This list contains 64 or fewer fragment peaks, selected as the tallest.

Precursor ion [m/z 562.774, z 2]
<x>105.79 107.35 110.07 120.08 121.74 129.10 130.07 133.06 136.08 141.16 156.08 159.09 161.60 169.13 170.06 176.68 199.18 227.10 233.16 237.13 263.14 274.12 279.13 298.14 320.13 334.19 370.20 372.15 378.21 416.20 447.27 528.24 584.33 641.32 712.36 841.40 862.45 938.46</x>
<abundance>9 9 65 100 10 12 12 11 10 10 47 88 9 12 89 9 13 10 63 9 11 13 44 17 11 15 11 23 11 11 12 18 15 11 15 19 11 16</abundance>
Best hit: WPEALGVSEH - confident, 99%
Mods: none
Intensity explained: 36%
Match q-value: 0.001
Specificity: one end was not made by the enzyme
Order not shown by the fragments: G6-V7, S8-E9
Assignments:
ion	m/z
y1	156.08
y3	372.15
y5	528.24
y6	641.32
y7	712.36
y8	841.40
y9	938.46
internal PEA	298.14
imm H	110.07
imm W	159.09

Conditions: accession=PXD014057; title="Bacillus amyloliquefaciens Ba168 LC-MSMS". The material is from Bacillus amyloliquefaciens. Sample conditions: strain: Ba168 (CGMCC 6462); material: culture supernatant proteins; medium: inorganic nitrogen medium (glucose, ammonium sulfate); time: 72 h; extract: ammonium sulfate precipitate, tryptic digest. Protein digestion was performed with trypsin. The data come from Q Exactive.